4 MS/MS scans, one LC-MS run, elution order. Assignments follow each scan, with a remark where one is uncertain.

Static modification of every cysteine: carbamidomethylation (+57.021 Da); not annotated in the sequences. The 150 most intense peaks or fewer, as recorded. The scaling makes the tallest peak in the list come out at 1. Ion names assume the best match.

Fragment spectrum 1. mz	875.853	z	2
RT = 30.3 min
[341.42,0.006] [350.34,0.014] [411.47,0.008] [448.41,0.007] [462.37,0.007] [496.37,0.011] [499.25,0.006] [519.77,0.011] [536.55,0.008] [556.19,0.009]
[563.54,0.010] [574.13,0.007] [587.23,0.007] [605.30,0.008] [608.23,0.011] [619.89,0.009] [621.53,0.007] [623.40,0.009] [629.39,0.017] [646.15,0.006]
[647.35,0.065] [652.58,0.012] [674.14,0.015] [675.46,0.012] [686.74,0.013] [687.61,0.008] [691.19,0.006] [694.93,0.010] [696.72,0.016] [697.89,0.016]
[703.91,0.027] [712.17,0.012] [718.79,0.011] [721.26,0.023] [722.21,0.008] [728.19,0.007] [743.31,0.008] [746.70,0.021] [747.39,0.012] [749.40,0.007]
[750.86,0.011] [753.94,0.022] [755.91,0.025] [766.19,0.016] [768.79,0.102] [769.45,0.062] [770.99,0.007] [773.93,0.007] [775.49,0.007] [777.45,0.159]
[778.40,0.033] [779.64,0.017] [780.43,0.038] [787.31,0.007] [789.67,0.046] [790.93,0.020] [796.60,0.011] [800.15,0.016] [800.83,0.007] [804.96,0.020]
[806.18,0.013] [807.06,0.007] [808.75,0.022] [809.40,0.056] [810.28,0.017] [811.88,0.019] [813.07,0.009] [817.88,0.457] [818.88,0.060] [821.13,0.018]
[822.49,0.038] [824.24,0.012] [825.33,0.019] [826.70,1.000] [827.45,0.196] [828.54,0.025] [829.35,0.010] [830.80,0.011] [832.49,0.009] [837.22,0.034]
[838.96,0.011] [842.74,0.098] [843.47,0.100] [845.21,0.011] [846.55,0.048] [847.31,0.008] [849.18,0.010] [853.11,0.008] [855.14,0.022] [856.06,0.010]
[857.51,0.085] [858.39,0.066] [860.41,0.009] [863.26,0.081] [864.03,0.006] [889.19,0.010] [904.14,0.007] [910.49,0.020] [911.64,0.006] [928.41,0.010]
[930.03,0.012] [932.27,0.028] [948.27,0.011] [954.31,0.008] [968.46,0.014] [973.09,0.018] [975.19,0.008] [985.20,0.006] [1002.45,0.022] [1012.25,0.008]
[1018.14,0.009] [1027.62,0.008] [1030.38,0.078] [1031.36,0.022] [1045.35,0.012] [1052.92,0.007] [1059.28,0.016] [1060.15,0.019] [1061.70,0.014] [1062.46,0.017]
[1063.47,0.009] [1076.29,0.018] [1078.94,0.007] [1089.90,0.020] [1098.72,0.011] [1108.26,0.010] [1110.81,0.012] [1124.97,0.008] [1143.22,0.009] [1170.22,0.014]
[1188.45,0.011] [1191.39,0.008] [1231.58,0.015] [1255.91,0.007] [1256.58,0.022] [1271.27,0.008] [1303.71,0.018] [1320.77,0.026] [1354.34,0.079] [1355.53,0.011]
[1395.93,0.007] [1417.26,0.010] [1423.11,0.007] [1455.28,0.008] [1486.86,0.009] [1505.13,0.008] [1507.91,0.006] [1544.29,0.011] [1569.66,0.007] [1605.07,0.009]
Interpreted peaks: precursor-H3PO4 2+ 826.70 | y(8) 863.26 | y(12) 1354.34 | y(9) 1030.38 | y(9)-H3PO4 932.27 | y(14)-H3PO4 2+ 755.91 | b(7) 721.26 | y(12)-H3PO4 1256.58 | y(9) iso1 1031.36 | b(9) 1002.45 | y(14) 2+ 804.96 | y(12) iso1 1355.53 | b(7) iso1 722.21
Interpretation: AASS(+79.97)PNLS(+79.97)NGETESVK [uncertain]; AASS(+79.97)PNLSNGETES(+79.97)VK [outside chance]; AAS(+79.97)SPNLS(+79.97)NGETESVK [outside chance]; AASS(+79.97)PNLSNGET(+79.97)ESVK [outside chance]
Measured neutral mass: 1749.691 Da

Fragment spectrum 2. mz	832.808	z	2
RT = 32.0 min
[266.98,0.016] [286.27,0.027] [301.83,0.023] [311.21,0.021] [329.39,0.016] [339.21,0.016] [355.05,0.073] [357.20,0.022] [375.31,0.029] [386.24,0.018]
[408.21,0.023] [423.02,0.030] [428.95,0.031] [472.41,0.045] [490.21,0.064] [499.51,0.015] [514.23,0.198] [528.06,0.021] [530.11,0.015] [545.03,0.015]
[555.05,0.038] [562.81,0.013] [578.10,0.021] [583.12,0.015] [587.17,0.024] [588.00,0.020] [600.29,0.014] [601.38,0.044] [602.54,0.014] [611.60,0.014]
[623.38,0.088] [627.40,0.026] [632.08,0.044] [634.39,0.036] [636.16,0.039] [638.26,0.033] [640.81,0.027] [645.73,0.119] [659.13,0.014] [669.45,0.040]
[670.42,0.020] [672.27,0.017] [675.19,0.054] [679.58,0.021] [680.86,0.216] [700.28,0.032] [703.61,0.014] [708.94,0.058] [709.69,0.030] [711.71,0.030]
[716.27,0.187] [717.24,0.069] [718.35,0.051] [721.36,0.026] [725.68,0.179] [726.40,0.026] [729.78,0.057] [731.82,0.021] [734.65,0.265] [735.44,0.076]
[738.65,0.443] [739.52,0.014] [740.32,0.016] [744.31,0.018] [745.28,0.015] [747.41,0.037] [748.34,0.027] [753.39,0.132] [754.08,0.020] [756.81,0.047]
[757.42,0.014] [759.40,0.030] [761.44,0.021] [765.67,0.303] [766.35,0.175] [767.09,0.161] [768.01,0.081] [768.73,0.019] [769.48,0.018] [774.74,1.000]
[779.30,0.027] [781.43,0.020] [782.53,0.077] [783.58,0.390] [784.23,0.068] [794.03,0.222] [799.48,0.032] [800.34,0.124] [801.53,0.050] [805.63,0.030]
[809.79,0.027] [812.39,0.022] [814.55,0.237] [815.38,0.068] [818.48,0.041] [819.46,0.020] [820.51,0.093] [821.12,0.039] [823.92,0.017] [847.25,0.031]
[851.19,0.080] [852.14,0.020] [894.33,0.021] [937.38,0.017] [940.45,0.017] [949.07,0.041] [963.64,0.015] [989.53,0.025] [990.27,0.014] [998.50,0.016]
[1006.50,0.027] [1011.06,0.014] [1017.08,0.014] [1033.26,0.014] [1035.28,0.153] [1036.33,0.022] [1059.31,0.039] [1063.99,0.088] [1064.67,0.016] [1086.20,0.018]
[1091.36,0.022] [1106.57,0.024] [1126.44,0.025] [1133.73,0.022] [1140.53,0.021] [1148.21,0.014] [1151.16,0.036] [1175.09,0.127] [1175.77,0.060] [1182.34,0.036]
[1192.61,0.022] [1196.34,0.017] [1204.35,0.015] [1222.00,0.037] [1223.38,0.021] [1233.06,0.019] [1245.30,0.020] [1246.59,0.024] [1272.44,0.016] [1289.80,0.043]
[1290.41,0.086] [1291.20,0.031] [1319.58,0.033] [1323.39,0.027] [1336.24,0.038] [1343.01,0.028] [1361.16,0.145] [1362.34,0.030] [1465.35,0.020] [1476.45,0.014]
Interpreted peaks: b(14) 2+ 738.65 | precursor-H3PO4 2+ 783.58 | b(6) 514.23 | y(7) 716.27 | b(15) 2+ 767.09 | b(13) 1361.16 | b(11) 1175.09 | b(12) 2+ 645.73 | y(9) 1063.99 | b(12) 1290.41 | b(9)-H3PO4 851.19 | y(7) iso1 717.24 | b(9) 949.07 | y(13) 1336.24 | y(10) 1151.16 | b(13) iso1 1362.34 | y(14) 1465.35 | b(9)-H3PO4 iso1 852.14
Interpretation: KAEGGASS(+79.97)T(+79.97)PEDADGI [probable]; KAEGGAS(+79.97)ST(+79.97)PEDADGI [outside chance]
Modifications: phosphorylation on S8 and phosphorylation on T9
Matched intensity: 26%
Cleavages seen: 10 of 15
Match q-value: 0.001
Organism: Mus musculus
Measured neutral mass: 1663.601 Da

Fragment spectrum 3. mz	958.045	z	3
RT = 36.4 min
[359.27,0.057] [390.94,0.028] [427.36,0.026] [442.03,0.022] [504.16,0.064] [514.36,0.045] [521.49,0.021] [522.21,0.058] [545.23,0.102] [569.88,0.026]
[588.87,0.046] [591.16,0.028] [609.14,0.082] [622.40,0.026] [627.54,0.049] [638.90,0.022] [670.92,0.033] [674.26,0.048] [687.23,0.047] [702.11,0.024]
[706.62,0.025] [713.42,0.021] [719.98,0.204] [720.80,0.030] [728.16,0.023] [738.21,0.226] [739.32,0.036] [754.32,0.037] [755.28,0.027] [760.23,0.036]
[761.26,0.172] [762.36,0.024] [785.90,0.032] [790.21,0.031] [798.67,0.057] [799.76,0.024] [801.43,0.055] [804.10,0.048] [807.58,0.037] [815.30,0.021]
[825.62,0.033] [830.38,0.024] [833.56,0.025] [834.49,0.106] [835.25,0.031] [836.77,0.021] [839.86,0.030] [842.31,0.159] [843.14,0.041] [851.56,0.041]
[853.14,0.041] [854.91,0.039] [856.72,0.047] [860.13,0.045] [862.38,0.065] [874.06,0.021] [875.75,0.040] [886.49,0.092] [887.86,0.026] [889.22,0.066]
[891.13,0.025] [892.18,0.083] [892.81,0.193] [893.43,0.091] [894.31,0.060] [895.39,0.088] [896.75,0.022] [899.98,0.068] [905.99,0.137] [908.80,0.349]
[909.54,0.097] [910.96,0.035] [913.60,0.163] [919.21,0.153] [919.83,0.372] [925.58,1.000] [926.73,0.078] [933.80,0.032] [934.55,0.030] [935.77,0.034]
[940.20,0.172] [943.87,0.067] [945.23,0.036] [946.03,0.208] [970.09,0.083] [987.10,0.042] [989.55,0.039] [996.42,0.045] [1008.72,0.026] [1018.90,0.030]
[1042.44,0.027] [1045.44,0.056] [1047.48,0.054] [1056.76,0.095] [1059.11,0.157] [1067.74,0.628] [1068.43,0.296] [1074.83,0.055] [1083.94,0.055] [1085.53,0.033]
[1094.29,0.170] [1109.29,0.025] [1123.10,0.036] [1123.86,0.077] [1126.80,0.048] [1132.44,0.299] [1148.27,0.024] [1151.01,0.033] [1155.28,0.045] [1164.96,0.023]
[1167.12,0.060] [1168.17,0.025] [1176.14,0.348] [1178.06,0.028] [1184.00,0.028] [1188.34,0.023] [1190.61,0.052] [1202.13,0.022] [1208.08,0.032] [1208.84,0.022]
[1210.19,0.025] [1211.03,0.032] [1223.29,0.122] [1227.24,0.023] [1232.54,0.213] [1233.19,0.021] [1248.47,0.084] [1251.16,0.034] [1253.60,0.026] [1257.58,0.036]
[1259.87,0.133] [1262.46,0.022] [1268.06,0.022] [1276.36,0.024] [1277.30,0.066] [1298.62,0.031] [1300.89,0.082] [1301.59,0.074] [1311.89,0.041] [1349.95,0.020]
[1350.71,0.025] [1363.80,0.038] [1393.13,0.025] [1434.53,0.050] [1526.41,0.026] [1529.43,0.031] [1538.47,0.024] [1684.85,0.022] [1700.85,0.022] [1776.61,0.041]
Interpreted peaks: precursor-H3PO4 3+ 925.58 | y(20) 2+ 1067.74 | b(17) 2+ 908.80 | y(22) 2+ 1176.14 | y(21) 2+ 1132.44 | b(7) 738.21 | y(23) 2+ 1232.54 | y(18)-H2O 2+ 946.03 | y(13) 2+ 719.98 | y(7) 761.26 | y(16) 2+ 842.31 | y(20)-H2O 2+ 1059.11 | y(18)-H3PO4 2+ or y(17) 2+ 905.99 | y(5) 545.23 | b(20) 2+ 1056.76 | b(24)-H2O 2+ or a(12) 1248.47 | b(6) 609.14 | b(25) 2+ or b(26)-H3PO4 2+ 1300.89 | b(5) 522.21 | y(3) 359.27 | y(11)-H3PO4 1045.44 | b(14) 1434.53 | y(6) 674.26 | b(7) iso1 739.32 | y(7) iso1 762.36
Interpretation: SYSALSEPEPQSSAS(+79.97)QSS(+79.97)GASEADSPR [uncertain]; SYSALSEPEPQSSASQS(+79.97)S(+79.97)GASEADSPR [outside chance]; SYSALSEPEPQSSASQS(+79.97)SGAS(+79.97)EADSPR [outside chance]; SYSALSEPEPQSSAS(+79.97)QS(+79.97)SGASEADSPR [outside chance]
Measured neutral mass: 2871.113 Da

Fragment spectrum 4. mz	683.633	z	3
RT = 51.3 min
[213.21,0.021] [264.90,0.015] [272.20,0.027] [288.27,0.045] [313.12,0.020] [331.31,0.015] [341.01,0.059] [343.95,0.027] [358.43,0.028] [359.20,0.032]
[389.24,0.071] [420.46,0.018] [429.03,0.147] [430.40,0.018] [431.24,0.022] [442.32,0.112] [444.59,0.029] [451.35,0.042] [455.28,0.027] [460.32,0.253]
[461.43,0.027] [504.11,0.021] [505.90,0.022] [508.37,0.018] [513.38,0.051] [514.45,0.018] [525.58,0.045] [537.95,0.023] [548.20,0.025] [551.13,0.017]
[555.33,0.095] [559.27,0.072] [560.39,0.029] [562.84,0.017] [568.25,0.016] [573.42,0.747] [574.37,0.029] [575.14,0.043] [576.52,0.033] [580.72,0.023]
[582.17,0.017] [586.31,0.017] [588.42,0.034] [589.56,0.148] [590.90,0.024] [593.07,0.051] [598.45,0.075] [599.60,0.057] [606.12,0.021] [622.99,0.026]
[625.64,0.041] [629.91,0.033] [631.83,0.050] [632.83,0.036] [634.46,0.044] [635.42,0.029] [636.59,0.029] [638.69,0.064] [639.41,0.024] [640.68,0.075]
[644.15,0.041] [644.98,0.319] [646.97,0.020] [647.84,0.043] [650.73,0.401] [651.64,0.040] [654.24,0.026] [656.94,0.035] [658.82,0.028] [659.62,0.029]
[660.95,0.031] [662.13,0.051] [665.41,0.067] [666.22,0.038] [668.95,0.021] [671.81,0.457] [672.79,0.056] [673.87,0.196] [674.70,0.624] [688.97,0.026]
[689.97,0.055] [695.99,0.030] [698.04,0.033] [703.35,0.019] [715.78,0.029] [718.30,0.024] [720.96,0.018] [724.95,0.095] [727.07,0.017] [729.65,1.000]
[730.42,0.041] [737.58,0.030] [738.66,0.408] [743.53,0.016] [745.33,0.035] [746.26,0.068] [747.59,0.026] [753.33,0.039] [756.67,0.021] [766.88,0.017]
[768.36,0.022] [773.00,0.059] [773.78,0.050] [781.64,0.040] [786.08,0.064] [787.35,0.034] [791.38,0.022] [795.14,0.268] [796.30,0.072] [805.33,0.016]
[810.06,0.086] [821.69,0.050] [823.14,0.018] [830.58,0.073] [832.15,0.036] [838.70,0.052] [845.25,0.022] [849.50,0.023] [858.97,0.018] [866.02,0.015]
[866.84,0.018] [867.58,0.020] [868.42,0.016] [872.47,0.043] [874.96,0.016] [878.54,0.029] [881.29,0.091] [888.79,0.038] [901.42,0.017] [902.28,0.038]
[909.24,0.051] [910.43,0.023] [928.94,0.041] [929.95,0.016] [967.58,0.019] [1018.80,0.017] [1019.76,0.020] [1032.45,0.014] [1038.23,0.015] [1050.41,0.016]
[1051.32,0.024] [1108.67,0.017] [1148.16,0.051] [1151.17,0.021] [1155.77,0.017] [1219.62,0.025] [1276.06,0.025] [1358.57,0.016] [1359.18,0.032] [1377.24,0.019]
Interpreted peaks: b(14)-H2O 2+ 729.65 | y(5) 573.42 | b(14) 2+ 738.66 | precursor-H3PO4 3+ 650.73 | b(15) 2+ 795.14 | y(4) 460.32 | b(12)-H3PO4 2+ 589.56 | y(4)-H2O 442.32 | y(5)-H2O 555.33 | b(17) 2+ 881.29 | y(3) 389.24 | y(2) 288.27 | b(8)-H3PO4 753.33 | y(5) iso1 574.37 | b(11)-H3PO4 1050.41
Interpretation: ASVGS(+79.97)DSS(+79.97)PAEQTVLATLR [uncertain]; AS(+79.97)VGSDSS(+79.97)PAEQTVLATLR [outside chance]; ASVGSDS(+79.97)S(+79.97)PAEQTVLATLR [outside chance]; ASVGS(+79.97)DS(+79.97)SPAEQTVLATLR [outside chance]
Organism: Mus musculus
Measured neutral mass: 2047.877 Da

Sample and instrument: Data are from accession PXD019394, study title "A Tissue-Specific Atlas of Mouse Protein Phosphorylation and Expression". Species of origin: Mus musculus. Sample conditions: run type: fraction series; material: testis; extract: phosphopeptides, SCX-IMAC enrichment; fraction: 2. Proteins were proteolysed with trypsin. The peptide ions were fragmented by CID; the mass spectrometer was LTQ Orbitrap. Expect fragment mass errors of up to 0.5 m/z.